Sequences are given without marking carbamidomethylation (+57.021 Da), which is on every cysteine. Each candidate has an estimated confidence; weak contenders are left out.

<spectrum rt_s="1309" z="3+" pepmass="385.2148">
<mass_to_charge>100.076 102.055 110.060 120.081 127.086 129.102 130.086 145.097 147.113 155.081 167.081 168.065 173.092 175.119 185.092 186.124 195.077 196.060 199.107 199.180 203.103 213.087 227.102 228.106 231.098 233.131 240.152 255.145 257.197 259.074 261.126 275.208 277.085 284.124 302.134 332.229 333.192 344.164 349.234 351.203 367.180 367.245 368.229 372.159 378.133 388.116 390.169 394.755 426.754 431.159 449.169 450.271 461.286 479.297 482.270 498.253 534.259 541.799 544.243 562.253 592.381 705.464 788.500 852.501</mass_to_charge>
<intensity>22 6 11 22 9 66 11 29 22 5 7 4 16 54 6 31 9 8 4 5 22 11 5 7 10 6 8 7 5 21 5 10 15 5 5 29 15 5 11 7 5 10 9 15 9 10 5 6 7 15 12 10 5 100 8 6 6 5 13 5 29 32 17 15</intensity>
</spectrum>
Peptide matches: {"ATEM[Oxidation]LIFGKK": 0.99}
Mods: oxidation on M4
Calculated monoisotopic mass: 1152.6213 Da
Precursor mass error: +1.1 ppm
Source protein: Enoyl-CoA delta isomerase 2 (ECI2, O75521)
Protein's organism: Homo sapiens
Precursor neutral mass: 1152.623 Da
Residues the ladder does not order: none
Fragment matches: imm E at 102.06; imm F at 120.08; y1-H2O at 129.10; y1-NH3 at 130.09; a2 at 145.10; y1 at 147.11; b2-H2O at 155.08; b2 at 173.09; int(GK) at 186.12; int(TE-CO) at 203.10; int(TE-H2O) at 213.09; int(TE) at 231.10; int(M[Oxidation]L-CO) at 233.13; y4++ at 240.15; y2-H2O at 257.20; int(EM[Oxidation]-H2O) at 259.07; int(M[Oxidation]L) at 261.13; y2 at 275.21; int(EM[Oxidation]) at 277.09; b3-H2O at 284.12; b3 at 302.13; y3 at 332.23; int(FGK) at 333.19; int(EM[Oxidation]L-H2O) at 372.16; int(TEM[Oxidation]) at 378.13; int(EM[Oxidation]L) at 390.17; y7-CH4SO++ at 394.76; y7++ at 426.75; b4-H2O at 431.16; b4 at 449.17; y4-H2O at 461.29; y4 at 479.30; y8-H2O++ at 482.27; b5-CH4SO at 498.25; a5 at 534.26; y9++ at 541.80; b5-H2O at 544.24; b5 at 562.25; y5 at 592.38; y6 at 705.46; y7-CH4SO at 788.50; y7 at 852.50

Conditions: Derived from Homo sapiens. Recorded for this sample: material: right atrium biopsy; clinical group: mitral valve regurgitation; fraction: 8. The digestion used trypsin. Setup: Q Exactive, HCD.